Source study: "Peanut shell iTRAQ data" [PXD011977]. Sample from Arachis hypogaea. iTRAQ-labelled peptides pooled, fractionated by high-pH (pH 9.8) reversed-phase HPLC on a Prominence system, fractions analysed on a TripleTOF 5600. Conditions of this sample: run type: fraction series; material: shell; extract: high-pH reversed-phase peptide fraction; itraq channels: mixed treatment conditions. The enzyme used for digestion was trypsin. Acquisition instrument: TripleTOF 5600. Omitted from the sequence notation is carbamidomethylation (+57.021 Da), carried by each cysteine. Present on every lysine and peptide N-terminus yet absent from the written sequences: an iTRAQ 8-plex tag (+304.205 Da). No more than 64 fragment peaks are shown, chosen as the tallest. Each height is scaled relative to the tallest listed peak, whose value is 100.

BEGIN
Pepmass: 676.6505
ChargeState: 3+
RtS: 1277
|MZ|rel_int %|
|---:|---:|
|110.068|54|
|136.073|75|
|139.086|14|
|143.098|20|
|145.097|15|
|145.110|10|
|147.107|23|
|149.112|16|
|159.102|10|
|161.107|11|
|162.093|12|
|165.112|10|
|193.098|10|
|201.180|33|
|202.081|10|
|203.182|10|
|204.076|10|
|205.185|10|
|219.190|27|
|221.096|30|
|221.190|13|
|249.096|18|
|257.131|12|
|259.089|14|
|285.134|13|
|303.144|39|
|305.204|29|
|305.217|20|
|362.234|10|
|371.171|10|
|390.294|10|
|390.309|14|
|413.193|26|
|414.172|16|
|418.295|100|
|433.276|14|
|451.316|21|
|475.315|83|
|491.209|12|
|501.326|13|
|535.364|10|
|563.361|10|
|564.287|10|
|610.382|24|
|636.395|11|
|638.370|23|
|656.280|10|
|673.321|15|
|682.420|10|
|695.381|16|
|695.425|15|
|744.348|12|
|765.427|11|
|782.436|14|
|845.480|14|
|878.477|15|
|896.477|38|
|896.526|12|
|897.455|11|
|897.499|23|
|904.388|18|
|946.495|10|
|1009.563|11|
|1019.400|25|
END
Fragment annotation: 303.144 -> y2 +HF; 744.348 -> y6; 904.388 -> y7 +C; 1019.400 -> y8 +D; 418.295 -> b1 +I; 475.315 -> b2 +G; 638.370 -> b3 +Y; 782.436 -> b5 +GS; 896.477 -> b6 +N; 1009.563 -> b7 +L; 285.134 -> y2-H2O; 413.193 -> y3-H2O; 414.172 -> y3-NH3; 656.280 -> y5-NH3; 878.477 -> b6-H2O; 390.294 -> a1; 610.382 -> a3; 202.081 -> internal SN; 136.073 -> imm Y
First choice: IGYGSNLDCANQQHF (firm, 99%)
PTMs: only the fixed ones; Error: -8.7 ppm; Bonds covered: 9 of 14; Protein: Chitinase (Class II) (chi2;2, Q42515); Location: 250-264; Observed mass: 2026.930 Da